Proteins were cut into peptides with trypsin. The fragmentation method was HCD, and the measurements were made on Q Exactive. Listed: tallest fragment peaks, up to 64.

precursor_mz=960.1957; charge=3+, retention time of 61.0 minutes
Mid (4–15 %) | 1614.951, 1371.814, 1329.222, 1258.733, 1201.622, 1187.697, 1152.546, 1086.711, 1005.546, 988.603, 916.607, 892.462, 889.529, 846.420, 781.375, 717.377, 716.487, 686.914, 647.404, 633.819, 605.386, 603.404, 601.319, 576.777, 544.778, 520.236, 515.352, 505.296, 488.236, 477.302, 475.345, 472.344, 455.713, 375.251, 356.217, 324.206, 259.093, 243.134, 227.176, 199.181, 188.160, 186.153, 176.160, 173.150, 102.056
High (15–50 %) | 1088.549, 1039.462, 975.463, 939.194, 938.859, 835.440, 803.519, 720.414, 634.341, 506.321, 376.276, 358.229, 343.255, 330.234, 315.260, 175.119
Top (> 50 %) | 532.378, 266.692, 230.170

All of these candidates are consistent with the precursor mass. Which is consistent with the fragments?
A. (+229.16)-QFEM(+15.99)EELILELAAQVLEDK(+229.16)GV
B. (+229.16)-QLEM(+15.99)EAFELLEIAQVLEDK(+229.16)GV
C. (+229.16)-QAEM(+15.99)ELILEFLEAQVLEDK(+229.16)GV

A, sequence (+229.16)-QFEM(+15.99)EELILELAAQVLEDK(+229.16)GV. The matched b and y ions number 13 for A, 6 for B and 6 for C.

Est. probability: 0.90
Ion assignments:
y(3): 532.38
y(3)++: 266.69
y(4): 647.40
y(4)++: 324.21
y(6): 889.53
y(7): 988.60
y(9): 1187.70
y(10): 1258.73
y(11): 1371.81
b(1): 358.23
b(2): 505.30
b(3): 634.34
b(4): 781.38
b(6): 1039.46
b(7): 1152.55
y(3)-NH3: 515.35
b(4)-CH4SO: 717.38
b(5)-CH4SO: 846.42
b(6)-CH4SO: 975.46
b(7)-CH4SO: 1088.55
a(1): 330.23
a(2): 477.30
precursor-CH4SO+++: 938.86
Imm-E: 102.06
intact tag: 230.17
precursor-CH4SO+++ M+1: 939.19